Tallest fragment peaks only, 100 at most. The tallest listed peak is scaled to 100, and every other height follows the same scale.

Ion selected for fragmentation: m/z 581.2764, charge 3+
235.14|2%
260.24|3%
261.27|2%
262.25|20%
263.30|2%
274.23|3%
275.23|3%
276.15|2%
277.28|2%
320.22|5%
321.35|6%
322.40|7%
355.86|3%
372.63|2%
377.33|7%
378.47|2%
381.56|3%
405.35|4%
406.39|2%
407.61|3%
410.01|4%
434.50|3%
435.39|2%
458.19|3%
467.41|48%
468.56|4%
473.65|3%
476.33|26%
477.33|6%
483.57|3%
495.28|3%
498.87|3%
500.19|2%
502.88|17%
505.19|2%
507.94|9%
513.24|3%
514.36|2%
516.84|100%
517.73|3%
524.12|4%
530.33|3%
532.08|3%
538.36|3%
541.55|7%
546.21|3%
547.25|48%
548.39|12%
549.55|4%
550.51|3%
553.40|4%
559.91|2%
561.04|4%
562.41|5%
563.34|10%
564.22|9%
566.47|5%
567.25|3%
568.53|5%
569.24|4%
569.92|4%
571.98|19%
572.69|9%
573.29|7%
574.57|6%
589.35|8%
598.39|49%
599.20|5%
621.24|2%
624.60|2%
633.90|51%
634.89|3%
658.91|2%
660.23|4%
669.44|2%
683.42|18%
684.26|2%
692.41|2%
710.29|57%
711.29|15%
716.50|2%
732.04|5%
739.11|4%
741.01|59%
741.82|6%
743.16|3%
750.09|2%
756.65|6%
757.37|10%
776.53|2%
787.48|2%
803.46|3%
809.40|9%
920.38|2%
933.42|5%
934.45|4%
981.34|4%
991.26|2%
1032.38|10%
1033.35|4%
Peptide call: TQHHGVTGDVYAVDSR (90%)
Modifications: none; Formula: C73H112N24O26; Monoisotopic mass: 1740.8180 Da; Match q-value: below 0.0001; Neutral mass: 1740.807 Da; Residues whose order the peaks leave open: T1-V6, T7-D9, S15-R16
Marked peaks: y2+ = 262.25; b9++ = 467.41; y4+ = 476.33; y4+ iso1 = 477.33; b10-H2O++ = 507.94; b10++ = 516.84; y5+ = 547.25; y5+ iso1 = 548.39; b11-H2O++ = 589.35; b11++ = 598.39; b12++ = 633.90; b6+ = 660.23; b13++ = 683.42; y6+ = 710.29; y6+ iso1 = 711.29; b14++ = 741.01; y7+ = 809.40; b9+ = 933.42; b10+ = 1032.38; b10+ iso1 = 1033.35

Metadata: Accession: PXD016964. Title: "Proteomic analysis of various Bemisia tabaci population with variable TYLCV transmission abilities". Taxon: Bemisia tabaci. Conditions of this sample: material: whole adult insects; medium: cotton seedlings. enzyme=trypsin. Acquisition was done on LTQ Orbitrap Velos. Fragment tolerance: 0.5 m/z.